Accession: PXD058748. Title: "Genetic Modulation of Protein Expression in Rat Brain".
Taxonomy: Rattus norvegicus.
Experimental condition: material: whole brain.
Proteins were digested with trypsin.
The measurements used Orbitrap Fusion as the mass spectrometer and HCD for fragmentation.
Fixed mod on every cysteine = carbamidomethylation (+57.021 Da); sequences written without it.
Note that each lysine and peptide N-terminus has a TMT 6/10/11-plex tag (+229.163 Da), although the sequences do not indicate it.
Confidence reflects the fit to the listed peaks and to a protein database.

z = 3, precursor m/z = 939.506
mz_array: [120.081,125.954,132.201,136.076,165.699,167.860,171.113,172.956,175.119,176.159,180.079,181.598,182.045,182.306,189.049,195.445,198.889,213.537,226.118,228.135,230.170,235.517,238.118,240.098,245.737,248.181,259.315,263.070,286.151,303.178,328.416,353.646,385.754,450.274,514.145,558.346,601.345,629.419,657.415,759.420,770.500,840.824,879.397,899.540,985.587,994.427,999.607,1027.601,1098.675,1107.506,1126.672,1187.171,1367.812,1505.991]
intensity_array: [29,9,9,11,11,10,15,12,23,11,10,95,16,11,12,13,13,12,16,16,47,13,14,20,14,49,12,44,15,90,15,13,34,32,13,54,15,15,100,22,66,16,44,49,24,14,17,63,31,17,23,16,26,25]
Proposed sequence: LTNVLEQVLNSGLVIDGTMATDQR
Confidence: 90%
Modifications: only the fixed ones; Formula: C117[13C]4H207N32[15N]O41S; Theoretical neutral mass: 2815.4952 Da; Explained intensity: 47%; Bond coverage: 11 of 23
Annotated peaks: 175.119 y1, 230.170 intact tag, 286.151 y2-NH3, 303.178 y2, 558.346 b3, 629.419 a4, 657.415 b4, 770.500 b5, 879.397 y8, 899.540 b6, 994.427 y9, 999.607 a7, 1027.601 b7, 1098.675 a8, 1107.506 y10, 1126.672 b8